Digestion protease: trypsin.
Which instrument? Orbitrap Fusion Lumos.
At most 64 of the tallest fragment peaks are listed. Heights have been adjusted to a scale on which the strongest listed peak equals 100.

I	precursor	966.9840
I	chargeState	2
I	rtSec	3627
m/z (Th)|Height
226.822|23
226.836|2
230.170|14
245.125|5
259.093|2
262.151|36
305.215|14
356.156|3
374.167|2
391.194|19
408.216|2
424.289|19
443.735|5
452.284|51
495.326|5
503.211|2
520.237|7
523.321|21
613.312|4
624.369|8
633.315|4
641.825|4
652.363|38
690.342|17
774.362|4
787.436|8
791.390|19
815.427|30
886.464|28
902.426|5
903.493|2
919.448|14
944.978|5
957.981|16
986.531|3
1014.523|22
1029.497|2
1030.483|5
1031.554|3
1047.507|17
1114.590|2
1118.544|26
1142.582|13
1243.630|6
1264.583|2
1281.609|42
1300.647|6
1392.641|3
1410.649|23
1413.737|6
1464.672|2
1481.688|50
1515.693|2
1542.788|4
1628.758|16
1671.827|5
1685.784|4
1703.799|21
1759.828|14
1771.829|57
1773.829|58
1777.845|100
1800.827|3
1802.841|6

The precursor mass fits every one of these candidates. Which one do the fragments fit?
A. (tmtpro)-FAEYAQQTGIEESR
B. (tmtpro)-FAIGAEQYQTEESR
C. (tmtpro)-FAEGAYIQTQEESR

Option A, (tmtpro)-FAEYAQQTGIEESR.

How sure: 0.99
Marked peaks: {"y2": 262.151, "y3": 391.194, "y4": 520.237, "y5": 633.315, "y6": 690.342, "y7": 791.390, "y8": 919.448, "y9": 1047.507, "y10": 1118.544, "y11": 1281.609, "y12": 1410.649, "y13": 1481.688, "b1": 452.284, "b2": 523.321, "b3": 652.363, "b4": 815.427, "b5": 886.464, "b6": 1014.523, "b7": 1142.582, "b8": 1243.630, "b9": 1300.647, "b10": 1413.737, "b11": 1542.788, "b12": 1671.827, "y2-NH3": 245.125, "y3-NH3": 374.167, "y4-NH3": 503.211, "y7-NH3": 774.362, "y8-NH3": 902.426, "y9-H2O": 1029.497, "y9-NH3": 1030.483, "y11-NH3": 1264.583, "y12-H2O": 1392.641, "y13-NH3": 1464.672, "a1": 424.289, "a2": 495.326, "a3": 624.369, "a4": 787.436, "a6": 986.531, "a7": 1114.590, "p-H2O^2": 957.981, "EE internal": 259.093, "whole tag": 305.215}